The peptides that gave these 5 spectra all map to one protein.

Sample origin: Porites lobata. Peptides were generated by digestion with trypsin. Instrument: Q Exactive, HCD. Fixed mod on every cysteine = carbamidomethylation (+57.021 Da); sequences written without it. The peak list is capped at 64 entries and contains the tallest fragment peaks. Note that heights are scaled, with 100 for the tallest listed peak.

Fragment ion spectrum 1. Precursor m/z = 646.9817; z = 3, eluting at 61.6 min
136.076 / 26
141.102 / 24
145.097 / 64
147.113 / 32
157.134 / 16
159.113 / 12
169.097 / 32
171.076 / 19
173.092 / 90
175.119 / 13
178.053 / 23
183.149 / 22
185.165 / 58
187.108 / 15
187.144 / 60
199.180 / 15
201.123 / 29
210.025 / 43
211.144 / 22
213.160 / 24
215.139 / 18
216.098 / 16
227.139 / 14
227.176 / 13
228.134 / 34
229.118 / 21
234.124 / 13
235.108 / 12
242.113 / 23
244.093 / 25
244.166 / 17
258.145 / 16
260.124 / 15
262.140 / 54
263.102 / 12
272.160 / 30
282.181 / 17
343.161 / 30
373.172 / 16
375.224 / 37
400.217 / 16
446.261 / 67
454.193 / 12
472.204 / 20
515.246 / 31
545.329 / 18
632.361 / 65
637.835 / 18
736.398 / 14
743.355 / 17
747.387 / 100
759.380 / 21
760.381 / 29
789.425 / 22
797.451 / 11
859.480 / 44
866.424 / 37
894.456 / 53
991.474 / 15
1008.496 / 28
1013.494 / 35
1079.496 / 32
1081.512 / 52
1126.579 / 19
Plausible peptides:
1) TAVQDLDSTNFDSVALDK (prob. 99%)
Explained peaks:
136.076 / 26 "unknown"
141.102 / 24 "unknown"
145.097 / 64 "a2+"
147.113 / 32 "y1+"
157.134 / 16 "unknown"
159.113 / 12 "unknown"
169.097 / 32 "unknown"
171.076 / 19 "unknown"
173.092 / 90 "b2+"
175.119 / 13 "unknown"
178.053 / 23 "unknown"
183.149 / 22 "unknown"
185.165 / 58 "unknown"
187.108 / 15 "unknown"
187.144 / 60 "unknown"
199.180 / 15 "unknown"
201.123 / 29 "unknown"
210.025 / 43 "unknown"
211.144 / 22 "unknown"
213.160 / 24 "unknown"
215.139 / 18 "unknown"
216.098 / 16 "unknown"
227.139 / 14 "unknown"
227.176 / 13 "unknown"
228.134 / 34 "unknown"
229.118 / 21 "unknown"
234.124 / 13 "unknown"
235.108 / 12 "unknown"
242.113 / 23 "unknown"
244.093 / 25 "unknown"
244.166 / 17 "a3+"
258.145 / 16 "internal SVA"
260.124 / 15 "unknown"
262.140 / 54 "y2+"
263.102 / 12 "unknown"
272.160 / 30 "b3+"
282.181 / 17 "unknown"
343.161 / 30 "internal VQD"
373.172 / 16 "internal DSVA"
375.224 / 37 "y3+"
400.217 / 16 "b4+"
446.261 / 67 "y4+"
454.193 / 12 "unknown"
472.204 / 20 "internal QDLD"
515.246 / 31 "b5+"
545.329 / 18 "y5+"
632.361 / 65 "y6+"
637.835 / 18 "unknown"
736.398 / 14 "unknown"
743.355 / 17 "b7+"
747.387 / 100 "y7+"
759.380 / 21 "unknown"
760.381 / 29 "unknown"
789.425 / 22 "unknown"
797.451 / 11 "unknown"
859.480 / 44 "unknown"
866.424 / 37 "unknown"
894.456 / 53 "y8+"
991.474 / 15 "y9-NH3+"
1008.496 / 28 "y9+"
1013.494 / 35 "unknown"
1079.496 / 32 "unknown"
1081.512 / 52 "unknown"
1126.579 / 19 "unknown"

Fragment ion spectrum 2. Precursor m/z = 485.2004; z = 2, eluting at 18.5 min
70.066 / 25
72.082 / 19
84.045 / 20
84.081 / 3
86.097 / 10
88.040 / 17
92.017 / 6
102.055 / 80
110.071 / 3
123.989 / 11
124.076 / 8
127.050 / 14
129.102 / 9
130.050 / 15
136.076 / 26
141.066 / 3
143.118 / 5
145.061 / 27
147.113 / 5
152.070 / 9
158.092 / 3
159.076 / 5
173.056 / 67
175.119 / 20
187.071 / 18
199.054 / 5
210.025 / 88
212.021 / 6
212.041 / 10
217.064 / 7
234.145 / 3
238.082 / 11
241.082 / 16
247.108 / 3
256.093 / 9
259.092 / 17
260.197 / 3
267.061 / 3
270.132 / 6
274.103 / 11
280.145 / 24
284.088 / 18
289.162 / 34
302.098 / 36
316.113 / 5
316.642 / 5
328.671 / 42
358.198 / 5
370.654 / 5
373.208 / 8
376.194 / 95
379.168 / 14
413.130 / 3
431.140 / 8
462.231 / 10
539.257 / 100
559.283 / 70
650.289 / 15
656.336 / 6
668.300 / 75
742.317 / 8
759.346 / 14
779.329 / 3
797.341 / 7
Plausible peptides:
1) DGEEYSGGR (prob. 99%)
Explained peaks:
70.066 / 25 "unknown"
72.082 / 19 "unknown"
84.045 / 20 "imm E-H2O"
84.081 / 3 "unknown"
86.097 / 10 "unknown"
88.040 / 17 "a1+"
92.017 / 6 "unknown"
102.055 / 80 "imm E"
110.071 / 3 "unknown"
123.989 / 11 "unknown"
124.076 / 8 "unknown"
127.050 / 14 "unknown"
129.102 / 9 "unknown"
130.050 / 15 "unknown"
136.076 / 26 "imm Y"
141.066 / 3 "unknown"
143.118 / 5 "unknown"
145.061 / 27 "a2+"
147.113 / 5 "unknown"
152.070 / 9 "unknown"
158.092 / 3 "y1-NH3+"
159.076 / 5 "internal GE-CO"
173.056 / 67 "b2+"
175.119 / 20 "y1+"
187.071 / 18 "internal GE"
199.054 / 5 "unknown"
210.025 / 88 "unknown"
212.021 / 6 "unknown"
212.041 / 10 "unknown"
217.064 / 7 "unknown"
234.145 / 3 "unknown"
238.082 / 11 "unknown"
241.082 / 16 "internal EE-H2O"
247.108 / 3 "unknown"
256.093 / 9 "unknown"
259.092 / 17 "internal EE"
260.197 / 3 "unknown"
267.061 / 3 "unknown"
270.132 / 6 "y5++"
274.103 / 11 "a3+"
280.145 / 24 "unknown"
284.088 / 18 "b3-H2O+"
289.162 / 34 "y3+"
302.098 / 36 "b3+"
316.113 / 5 "internal GEE"
316.642 / 5 "unknown"
328.671 / 42 "unknown"
358.198 / 5 "unknown"
370.654 / 5 "unknown"
373.208 / 8 "unknown"
376.194 / 95 "y4+"
379.168 / 14 "unknown"
413.130 / 3 "b4-H2O+"
431.140 / 8 "b4+"
462.231 / 10 "unknown"
539.257 / 100 "y5+"
559.283 / 70 "unknown"
650.289 / 15 "y6-H2O+"
656.336 / 6 "unknown"
668.300 / 75 "y6+"
742.317 / 8 "unknown"
759.346 / 14 "unknown"
779.329 / 3 "y7-H2O+"
797.341 / 7 "y7+"

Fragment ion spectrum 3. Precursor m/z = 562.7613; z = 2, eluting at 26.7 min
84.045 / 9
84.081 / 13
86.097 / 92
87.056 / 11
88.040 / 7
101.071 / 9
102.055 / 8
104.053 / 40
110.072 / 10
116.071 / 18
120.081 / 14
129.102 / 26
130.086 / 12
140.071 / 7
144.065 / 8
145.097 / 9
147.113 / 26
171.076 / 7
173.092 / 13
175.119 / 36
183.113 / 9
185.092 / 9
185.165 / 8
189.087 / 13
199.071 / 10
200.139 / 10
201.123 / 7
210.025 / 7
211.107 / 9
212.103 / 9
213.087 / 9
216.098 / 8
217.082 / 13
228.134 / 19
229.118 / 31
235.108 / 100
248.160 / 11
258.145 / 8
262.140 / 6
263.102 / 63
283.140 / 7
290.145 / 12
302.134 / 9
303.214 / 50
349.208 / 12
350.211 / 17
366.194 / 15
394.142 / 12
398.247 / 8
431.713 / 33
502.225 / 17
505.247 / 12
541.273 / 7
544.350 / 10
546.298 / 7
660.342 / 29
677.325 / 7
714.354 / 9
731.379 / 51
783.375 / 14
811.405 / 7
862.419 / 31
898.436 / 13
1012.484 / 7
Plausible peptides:
1) DFMANQDKR (prob. 99%)
Explained peaks:
84.045 / 9 "imm Q-NH3"
84.081 / 13 "imm K-NH3"
86.097 / 92 "unknown"
87.056 / 11 "imm N"
88.040 / 7 "a1+"
101.071 / 9 "imm Q"
102.055 / 8 "unknown"
104.053 / 40 "imm M"
110.072 / 10 "unknown"
116.071 / 18 "unknown"
120.081 / 14 "imm F"
129.102 / 26 "unknown"
130.086 / 12 "unknown"
140.071 / 7 "unknown"
144.065 / 8 "unknown"
145.097 / 9 "unknown"
147.113 / 26 "unknown"
171.076 / 7 "unknown"
173.092 / 13 "unknown"
175.119 / 36 "y1+"
183.113 / 9 "unknown"
185.092 / 9 "unknown"
185.165 / 8 "unknown"
189.087 / 13 "unknown"
199.071 / 10 "unknown"
200.139 / 10 "unknown"
201.123 / 7 "unknown"
210.025 / 7 "unknown"
211.107 / 9 "unknown"
212.103 / 9 "unknown"
213.087 / 9 "unknown"
216.098 / 8 "unknown"
217.082 / 13 "unknown"
228.134 / 19 "unknown"
229.118 / 31 "unknown"
235.108 / 100 "a2+"
248.160 / 11 "unknown"
258.145 / 8 "unknown"
262.140 / 6 "unknown"
263.102 / 63 "b2+"
283.140 / 7 "unknown"
290.145 / 12 "unknown"
302.134 / 9 "unknown"
303.214 / 50 "y2+"
349.208 / 12 "unknown"
350.211 / 17 "unknown"
366.194 / 15 "y6++"
394.142 / 12 "b3+"
398.247 / 8 "unknown"
431.713 / 33 "y7++"
502.225 / 17 "unknown"
505.247 / 12 "y8++"
541.273 / 7 "unknown"
544.350 / 10 "unknown"
546.298 / 7 "y4+"
660.342 / 29 "y5+"
677.325 / 7 "unknown"
714.354 / 9 "y6-NH3+"
731.379 / 51 "y6+"
783.375 / 14 "unknown"
811.405 / 7 "unknown"
862.419 / 31 "y7+"
898.436 / 13 "unknown"
1012.484 / 7 "unknown"

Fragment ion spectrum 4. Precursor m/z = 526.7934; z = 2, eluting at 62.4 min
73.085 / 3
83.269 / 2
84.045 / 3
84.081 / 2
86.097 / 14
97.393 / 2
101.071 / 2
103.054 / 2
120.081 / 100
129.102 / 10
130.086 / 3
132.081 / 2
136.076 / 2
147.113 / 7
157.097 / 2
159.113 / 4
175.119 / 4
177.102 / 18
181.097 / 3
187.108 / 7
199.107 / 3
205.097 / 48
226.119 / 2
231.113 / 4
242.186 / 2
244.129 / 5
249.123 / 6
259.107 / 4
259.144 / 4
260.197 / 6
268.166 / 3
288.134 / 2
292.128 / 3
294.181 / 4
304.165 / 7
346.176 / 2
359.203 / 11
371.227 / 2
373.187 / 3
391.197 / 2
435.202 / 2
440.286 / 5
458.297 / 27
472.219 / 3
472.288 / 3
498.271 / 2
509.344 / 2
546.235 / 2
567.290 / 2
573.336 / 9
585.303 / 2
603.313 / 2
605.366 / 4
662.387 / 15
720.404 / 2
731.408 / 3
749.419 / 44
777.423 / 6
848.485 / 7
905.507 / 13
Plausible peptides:
1) FGVSGFPTIK (prob. 99%)
Explained peaks:
73.085 / 3 "unknown"
83.269 / 2 "unknown"
84.045 / 3 "unknown"
84.081 / 2 "imm K-NH3"
86.097 / 14 "imm L/I"
97.393 / 2 "unknown"
101.071 / 2 "unknown"
103.054 / 2 "unknown"
120.081 / 100 "imm F"
129.102 / 10 "y1-H2O+"
130.086 / 3 "y1-NH3+"
132.081 / 2 "unknown"
136.076 / 2 "unknown"
147.113 / 7 "y1+"
157.097 / 2 "internal GV"
159.113 / 4 "internal VS-CO"
175.119 / 4 "unknown"
177.102 / 18 "a2+"
181.097 / 3 "internal PT-H2O"
187.108 / 7 "internal VS"
199.107 / 3 "internal PT"
205.097 / 48 "b2+"
226.119 / 2 "internal GVS-H2O"
231.113 / 4 "unknown"
242.186 / 2 "y2-H2O+"
244.129 / 5 "internal GVS"
249.123 / 6 "unknown"
259.107 / 4 "unknown"
259.144 / 4 "unknown"
260.197 / 6 "y2+"
268.166 / 3 "unknown"
288.134 / 2 "unknown"
292.128 / 3 "internal SGF"
294.181 / 4 "y5-H2O++"
304.165 / 7 "b3+"
346.176 / 2 "internal FPT"
359.203 / 11 "unknown"
371.227 / 2 "unknown"
373.187 / 3 "b4-H2O+"
391.197 / 2 "b4+"
435.202 / 2 "unknown"
440.286 / 5 "y4-H2O+"
458.297 / 27 "y4+"
472.219 / 3 "unknown"
472.288 / 3 "unknown"
498.271 / 2 "unknown"
509.344 / 2 "unknown"
546.235 / 2 "unknown"
567.290 / 2 "unknown"
573.336 / 9 "unknown"
585.303 / 2 "unknown"
603.313 / 2 "unknown"
605.366 / 4 "y5+"
662.387 / 15 "y6+"
720.404 / 2 "unknown"
731.408 / 3 "y7-H2O+"
749.419 / 44 "y7+"
777.423 / 6 "unknown"
848.485 / 7 "y8+"
905.507 / 13 "y9+"

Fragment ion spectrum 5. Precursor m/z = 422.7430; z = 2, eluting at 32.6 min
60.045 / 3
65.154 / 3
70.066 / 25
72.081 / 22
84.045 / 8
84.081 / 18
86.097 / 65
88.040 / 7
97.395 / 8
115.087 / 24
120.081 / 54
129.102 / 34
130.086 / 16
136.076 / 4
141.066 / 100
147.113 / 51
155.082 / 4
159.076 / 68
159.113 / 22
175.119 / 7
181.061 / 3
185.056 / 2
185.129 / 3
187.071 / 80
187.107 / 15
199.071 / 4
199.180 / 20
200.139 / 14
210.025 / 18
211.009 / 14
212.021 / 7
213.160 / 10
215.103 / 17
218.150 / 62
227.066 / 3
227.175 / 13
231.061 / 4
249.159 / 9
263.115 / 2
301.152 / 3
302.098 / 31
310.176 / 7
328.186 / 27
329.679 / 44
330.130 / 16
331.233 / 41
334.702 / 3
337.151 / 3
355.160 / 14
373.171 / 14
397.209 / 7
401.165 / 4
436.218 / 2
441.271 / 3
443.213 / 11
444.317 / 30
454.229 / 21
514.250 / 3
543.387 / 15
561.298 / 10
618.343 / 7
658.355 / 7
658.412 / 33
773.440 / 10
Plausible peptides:
1) ADDVIIAK (prob. 99%)
Explained peaks:
60.045 / 3 "unknown"
65.154 / 3 "unknown"
70.066 / 25 "unknown"
72.081 / 22 "imm V"
84.045 / 8 "unknown"
84.081 / 18 "imm K-NH3"
86.097 / 65 "imm L/I"
88.040 / 7 "imm D"
97.395 / 8 "unknown"
115.087 / 24 "unknown"
120.081 / 54 "unknown"
129.102 / 34 "y1-H2O+"
130.086 / 16 "y1-NH3+"
136.076 / 4 "unknown"
141.066 / 100 "unknown"
147.113 / 51 "y1+"
155.082 / 4 "unknown"
159.076 / 68 "a2+"
159.113 / 22 "unknown"
175.119 / 7 "unknown"
181.061 / 3 "unknown"
185.056 / 2 "unknown"
185.129 / 3 "internal IA"
187.071 / 80 "b2+"
187.107 / 15 "internal DV-CO"
199.071 / 4 "unknown"
199.180 / 20 "internal II-CO"
200.139 / 14 "y2-H2O+"
210.025 / 18 "unknown"
211.009 / 14 "unknown"
212.021 / 7 "unknown"
213.160 / 10 "internal VI"
215.103 / 17 "internal DV"
218.150 / 62 "y2+"
227.066 / 3 "unknown"
227.175 / 13 "internal II"
231.061 / 4 "internal DD"
249.159 / 9 "unknown"
263.115 / 2 "unknown"
301.152 / 3 "unknown"
302.098 / 31 "b3+"
310.176 / 7 "unknown"
328.186 / 27 "internal DVI"
329.679 / 44 "unknown"
330.130 / 16 "internal DDV"
331.233 / 41 "y3+"
334.702 / 3 "unknown"
337.151 / 3 "unknown"
355.160 / 14 "unknown"
373.171 / 14 "a4+"
397.209 / 7 "unknown"
401.165 / 4 "b4+"
436.218 / 2 "unknown"
441.271 / 3 "internal DVII"
443.213 / 11 "internal DDVI"
444.317 / 30 "y4+"
454.229 / 21 "unknown"
514.250 / 3 "b5+"
543.387 / 15 "y5+"
561.298 / 10 "unknown"
618.343 / 7 "unknown"
658.355 / 7 "unknown"
658.412 / 33 "y6+"
773.440 / 10 "y7+"

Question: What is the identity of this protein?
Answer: protein disulfide-isomerase (PLOB_00040313, A0ABN8PCJ7).

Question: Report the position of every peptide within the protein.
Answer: ADDVIIAK (68-75), FGVSGFPTIK (88-97), TAVQDLDSTNFDSVALDK (139-156), DGEEYSGGR (226-234), DFMANQDKR (273-281).

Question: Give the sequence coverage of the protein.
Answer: Residues covered: 54; residues in the protein: 361; coverage: 15%.